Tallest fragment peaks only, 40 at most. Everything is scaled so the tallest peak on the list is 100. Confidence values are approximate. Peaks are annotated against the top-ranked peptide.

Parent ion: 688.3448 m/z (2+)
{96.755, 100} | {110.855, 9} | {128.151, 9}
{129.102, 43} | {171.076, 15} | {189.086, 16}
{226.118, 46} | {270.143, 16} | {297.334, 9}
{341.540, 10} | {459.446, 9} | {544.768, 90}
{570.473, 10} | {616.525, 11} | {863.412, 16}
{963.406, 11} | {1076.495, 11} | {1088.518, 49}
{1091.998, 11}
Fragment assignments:
863.412: y8
1088.518: y10
544.768: y10²⁺
189.086: b2
129.102: y1-H2O
171.076: b2-H2O
270.143: b3-H2O
226.118: int(PQ)
Rank 1: TSVPQTVNSSNNK, probability 90%
Formula: C55H94N18O23 | Theoretical neutral mass: 1374.6739 Da | Intensity explained: 59% | Cleavages seen: 3 of 12 | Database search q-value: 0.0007 | Residues whose order the peaks leave open: T1-S2, P4-Q5, T6-K13

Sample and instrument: Source species: Trichoplax sp. H2. The sample: material: whole animals. Digestion enzyme: trypsin. Acquisition details: instrument Q Exactive, fragmentation HCD.